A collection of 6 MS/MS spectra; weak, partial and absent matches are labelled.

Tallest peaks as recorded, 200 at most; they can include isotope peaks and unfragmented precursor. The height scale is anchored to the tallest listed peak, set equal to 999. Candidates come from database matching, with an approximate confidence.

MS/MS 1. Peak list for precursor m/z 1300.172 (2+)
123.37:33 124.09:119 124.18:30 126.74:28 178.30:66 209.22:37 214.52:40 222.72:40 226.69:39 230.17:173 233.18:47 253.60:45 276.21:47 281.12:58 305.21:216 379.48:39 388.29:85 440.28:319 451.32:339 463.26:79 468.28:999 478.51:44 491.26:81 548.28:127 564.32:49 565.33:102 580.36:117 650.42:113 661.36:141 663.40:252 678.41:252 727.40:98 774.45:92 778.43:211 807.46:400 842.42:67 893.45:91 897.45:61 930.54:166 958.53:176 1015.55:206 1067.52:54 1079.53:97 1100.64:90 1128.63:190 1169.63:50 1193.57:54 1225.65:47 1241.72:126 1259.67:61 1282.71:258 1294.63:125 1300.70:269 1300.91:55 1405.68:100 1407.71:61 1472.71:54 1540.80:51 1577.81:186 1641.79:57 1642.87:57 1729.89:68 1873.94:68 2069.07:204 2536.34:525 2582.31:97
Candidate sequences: no peptide assigned

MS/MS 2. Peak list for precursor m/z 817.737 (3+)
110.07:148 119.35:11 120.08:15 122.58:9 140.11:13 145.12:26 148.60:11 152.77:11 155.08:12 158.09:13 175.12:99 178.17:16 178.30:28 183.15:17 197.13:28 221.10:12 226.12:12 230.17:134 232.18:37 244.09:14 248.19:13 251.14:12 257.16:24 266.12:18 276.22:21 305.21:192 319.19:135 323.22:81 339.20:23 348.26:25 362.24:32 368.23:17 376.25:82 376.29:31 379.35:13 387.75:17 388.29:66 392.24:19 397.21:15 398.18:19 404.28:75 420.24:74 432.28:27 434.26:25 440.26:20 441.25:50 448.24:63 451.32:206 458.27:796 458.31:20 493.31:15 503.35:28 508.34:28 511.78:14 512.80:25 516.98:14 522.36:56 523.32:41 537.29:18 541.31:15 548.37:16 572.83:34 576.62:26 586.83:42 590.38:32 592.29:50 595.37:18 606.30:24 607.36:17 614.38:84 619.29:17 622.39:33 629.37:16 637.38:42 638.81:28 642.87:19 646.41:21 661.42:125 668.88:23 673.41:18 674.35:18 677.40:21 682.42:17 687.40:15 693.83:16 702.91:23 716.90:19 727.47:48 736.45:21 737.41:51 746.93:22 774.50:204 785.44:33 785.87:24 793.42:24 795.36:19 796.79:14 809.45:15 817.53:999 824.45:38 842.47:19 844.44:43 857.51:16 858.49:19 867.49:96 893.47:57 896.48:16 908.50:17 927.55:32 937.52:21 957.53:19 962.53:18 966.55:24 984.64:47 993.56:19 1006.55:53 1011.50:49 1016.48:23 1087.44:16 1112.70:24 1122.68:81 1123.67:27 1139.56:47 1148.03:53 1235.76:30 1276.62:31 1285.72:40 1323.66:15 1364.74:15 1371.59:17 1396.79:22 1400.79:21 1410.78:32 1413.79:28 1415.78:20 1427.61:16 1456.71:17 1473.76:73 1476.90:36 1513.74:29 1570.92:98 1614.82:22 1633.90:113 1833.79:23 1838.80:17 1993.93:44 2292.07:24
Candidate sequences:
* [+304.2071]-DGDK[+304.2071]GPWC[+45.9877]YTTDPSVR (80%)
Ions assigned: y1-NH3 at 158.09, y1 at 175.12, y2-NH3 at 257.16, tag ion at 305.21, b1 at 420.24, y4-H2O at 440.26, y4-NH3 at 441.25, y4 at 458.27, b4 2+ at 512.80, b5 2+ at 541.31, b3 at 592.29, y6 at 674.35, y15 2+ at 1016.48, b7 at 1364.74, y12 at 1427.61, b8 at 1513.74, b12 at 1993.93

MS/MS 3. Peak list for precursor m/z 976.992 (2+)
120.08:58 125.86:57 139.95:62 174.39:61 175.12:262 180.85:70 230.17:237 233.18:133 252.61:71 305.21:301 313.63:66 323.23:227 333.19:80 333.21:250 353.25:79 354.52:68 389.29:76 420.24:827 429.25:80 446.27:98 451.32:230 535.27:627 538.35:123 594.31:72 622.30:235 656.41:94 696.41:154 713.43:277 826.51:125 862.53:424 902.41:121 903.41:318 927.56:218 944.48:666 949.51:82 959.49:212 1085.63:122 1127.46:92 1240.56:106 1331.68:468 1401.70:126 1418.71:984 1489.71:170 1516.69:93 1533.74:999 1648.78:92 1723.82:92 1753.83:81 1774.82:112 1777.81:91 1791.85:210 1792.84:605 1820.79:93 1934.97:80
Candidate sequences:
* [+304.2071]-N[+0.9840]DSPC[+45.9877]GTTIGPILASR (90%)
Ions assigned: y1 at 175.12, tag ion at 305.21, y3 at 333.19, b1 at 420.24, y4-NH3 at 429.25, y4 at 446.27, b2 at 535.27, a3 at 594.31, b3 at 622.30, y6 at 656.41, y7-NH3 at 696.41, y7 at 713.43, y8 at 826.51, y9 at 927.56, y11 at 1085.63, b8 at 1127.46, b9 at 1240.56, y13 at 1331.68, y14 at 1418.71, b12-H2O at 1489.71, y15 at 1533.74

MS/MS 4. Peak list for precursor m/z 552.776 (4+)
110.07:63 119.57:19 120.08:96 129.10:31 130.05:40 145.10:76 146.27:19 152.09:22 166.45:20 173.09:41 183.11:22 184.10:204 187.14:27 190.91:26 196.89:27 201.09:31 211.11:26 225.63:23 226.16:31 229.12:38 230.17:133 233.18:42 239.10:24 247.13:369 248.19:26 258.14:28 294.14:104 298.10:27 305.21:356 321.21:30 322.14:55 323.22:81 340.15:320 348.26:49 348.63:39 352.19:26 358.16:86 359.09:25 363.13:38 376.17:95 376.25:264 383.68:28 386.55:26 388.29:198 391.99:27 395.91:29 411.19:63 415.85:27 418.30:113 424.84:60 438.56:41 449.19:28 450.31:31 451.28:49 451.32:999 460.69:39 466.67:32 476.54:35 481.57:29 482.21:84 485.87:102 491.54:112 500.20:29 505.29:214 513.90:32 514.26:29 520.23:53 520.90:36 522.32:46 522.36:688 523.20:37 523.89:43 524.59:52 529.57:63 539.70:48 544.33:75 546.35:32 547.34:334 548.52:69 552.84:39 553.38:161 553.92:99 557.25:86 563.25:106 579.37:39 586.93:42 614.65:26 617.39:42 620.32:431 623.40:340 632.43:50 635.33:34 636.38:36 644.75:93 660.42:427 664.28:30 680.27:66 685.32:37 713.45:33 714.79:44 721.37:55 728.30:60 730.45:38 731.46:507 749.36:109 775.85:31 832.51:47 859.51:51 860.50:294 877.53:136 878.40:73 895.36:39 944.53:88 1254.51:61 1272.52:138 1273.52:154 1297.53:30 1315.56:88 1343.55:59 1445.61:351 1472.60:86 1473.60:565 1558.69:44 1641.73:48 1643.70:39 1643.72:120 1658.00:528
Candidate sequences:
* [TMTpro]-AEDEEEINAELTAK[TMTpro] with a calcium ion in place of two protons (+37.947 Da) (unlocalised) (90%)
Ions assigned: y1 2+ at 226.16, tag ion at 305.21, a1 at 348.26, b1 at 376.25, y1 at 451.32, b2 at 505.29, y2 at 522.36, prec-NH3 4+ at 548.52, b3 at 620.32, y3 at 623.40, y10-H2O 2+ at 721.37, b4 at 749.36, b5 at 878.40, b8-H2O at 1254.51, b8 at 1272.52, b8 isotope at 1273.52, a9 at 1315.56, b9 at 1343.55, b10 at 1472.60

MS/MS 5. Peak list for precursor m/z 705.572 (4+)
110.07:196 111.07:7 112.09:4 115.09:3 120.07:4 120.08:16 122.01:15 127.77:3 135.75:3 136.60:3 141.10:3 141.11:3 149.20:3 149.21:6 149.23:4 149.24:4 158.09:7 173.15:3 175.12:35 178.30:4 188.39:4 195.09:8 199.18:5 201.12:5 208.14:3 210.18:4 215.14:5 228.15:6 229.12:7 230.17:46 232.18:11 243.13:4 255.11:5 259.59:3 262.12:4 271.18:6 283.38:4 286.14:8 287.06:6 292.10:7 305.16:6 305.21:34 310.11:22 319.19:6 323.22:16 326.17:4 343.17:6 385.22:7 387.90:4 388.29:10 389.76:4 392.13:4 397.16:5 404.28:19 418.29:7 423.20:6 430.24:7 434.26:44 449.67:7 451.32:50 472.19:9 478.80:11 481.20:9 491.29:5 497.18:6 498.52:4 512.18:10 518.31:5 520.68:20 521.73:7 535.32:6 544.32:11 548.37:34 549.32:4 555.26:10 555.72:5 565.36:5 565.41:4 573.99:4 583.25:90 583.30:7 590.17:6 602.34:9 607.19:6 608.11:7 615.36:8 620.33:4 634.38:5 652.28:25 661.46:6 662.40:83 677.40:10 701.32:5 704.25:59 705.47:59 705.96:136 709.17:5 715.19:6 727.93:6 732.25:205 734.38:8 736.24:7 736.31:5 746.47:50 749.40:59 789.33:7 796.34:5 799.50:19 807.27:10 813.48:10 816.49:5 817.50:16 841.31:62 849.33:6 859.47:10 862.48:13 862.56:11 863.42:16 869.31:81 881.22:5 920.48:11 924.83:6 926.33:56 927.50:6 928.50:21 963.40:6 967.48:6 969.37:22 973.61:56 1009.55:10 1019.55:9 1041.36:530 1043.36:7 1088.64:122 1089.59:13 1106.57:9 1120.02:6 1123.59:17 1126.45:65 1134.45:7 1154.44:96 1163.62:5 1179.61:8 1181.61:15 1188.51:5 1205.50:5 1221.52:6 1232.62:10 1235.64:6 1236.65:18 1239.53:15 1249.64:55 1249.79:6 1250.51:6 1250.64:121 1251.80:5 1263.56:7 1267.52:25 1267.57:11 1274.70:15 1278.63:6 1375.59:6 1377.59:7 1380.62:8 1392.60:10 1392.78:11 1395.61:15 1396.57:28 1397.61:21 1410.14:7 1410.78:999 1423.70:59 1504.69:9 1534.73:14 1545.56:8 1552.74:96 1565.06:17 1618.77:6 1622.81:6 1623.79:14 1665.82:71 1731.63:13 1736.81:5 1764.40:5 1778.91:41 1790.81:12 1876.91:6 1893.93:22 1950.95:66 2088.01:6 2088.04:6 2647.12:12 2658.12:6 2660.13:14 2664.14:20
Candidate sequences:
* [+304.2071]-EC[+45.9877]C[+45.9877]HGDLLEC[+45.9877]ADDRAE[-18.0106]LAK[+304.2071] (35%)
Ions assigned: H immonium at 110.07, H immonium isotope at 111.07, R-NH3 immonium at 112.09, int. HG at 195.09, int. DL-CO at 201.12, int. LE-CO at 215.14, int. RA at 228.15, int. DL at 229.12, int. LE at 243.13, int. GDL at 286.14, int. C[+45.9877]H at 287.06, tag ion at 305.21, int. HGD at 310.11, int. DRA at 343.17, int. LEC[+45.9877] at 392.13, int. HGDL at 423.20, b1 at 434.26, y1 at 451.32, y6-NH3 2+ at 478.80, b6-H2O 2+ at 512.18, a2 at 555.26, b2 at 583.25, y8 2+ at 602.34, prec-NH3 4+ at 701.32, b3 at 732.25, y4 at 746.47, y5-H2O at 799.50, y5 at 817.50, a4 at 841.31, b4 at 869.31, b5 at 926.33, y15-NH3 2+ at 967.48, y6 at 973.61, b6 at 1041.36, y7 at 1088.64, a7 at 1126.45, b7 at 1154.44, a8 at 1239.53, b8 at 1267.52, y9 at 1274.70, b9 at 1396.57, prec 2+ at 1410.14, y10 at 1423.70, y11-H2O at 1534.73, b10 at 1545.56, y11 at 1552.74, y12 at 1665.82, b12 at 1731.63, y13 at 1778.91, y14-NH3 at 1876.91, y14 at 1893.93, y15 at 1950.95, y16 at 2088.01

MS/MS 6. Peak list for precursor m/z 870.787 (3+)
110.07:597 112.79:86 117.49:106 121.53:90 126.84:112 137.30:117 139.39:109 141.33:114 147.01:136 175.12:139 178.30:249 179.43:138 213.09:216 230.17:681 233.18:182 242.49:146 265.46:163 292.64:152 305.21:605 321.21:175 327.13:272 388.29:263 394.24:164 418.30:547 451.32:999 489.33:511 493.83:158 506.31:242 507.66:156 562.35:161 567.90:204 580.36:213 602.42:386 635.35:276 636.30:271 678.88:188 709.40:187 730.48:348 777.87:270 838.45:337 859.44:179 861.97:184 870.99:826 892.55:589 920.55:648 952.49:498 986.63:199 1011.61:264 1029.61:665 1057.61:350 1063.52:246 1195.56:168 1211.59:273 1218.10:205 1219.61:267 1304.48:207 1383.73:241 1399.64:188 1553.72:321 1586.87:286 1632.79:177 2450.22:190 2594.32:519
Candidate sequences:
* [TMTpro]-LALQW[Trp->Kynurenin]HPDNFQNEEEK[TMTpro] (90%)
Chemical formula: C104[13C]14H178N26[15N]4O36; Bonds covered: 13 of 15
Ions assigned: H immonium at 110.07, tag ion at 305.21, int. PDN at 327.13, b1 at 418.30, y1 at 451.32, b2 at 489.33, y2-H2O at 562.35, y2 at 580.36, b3 at 602.42, b8 2+ at 635.35, y3 at 709.40, b4 at 730.48, y4 at 838.45, a5 at 892.55, b5 at 920.55, y5 at 952.49, a6 at 1029.61, b6 at 1057.61, y6-NH3 at 1063.52, b9 at 1383.73

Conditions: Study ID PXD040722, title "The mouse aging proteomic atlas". Sample from Mus musculus. Proteins were subjected to digestion with trypsin. Mass spectrometer: Orbitrap Fusion Lumos.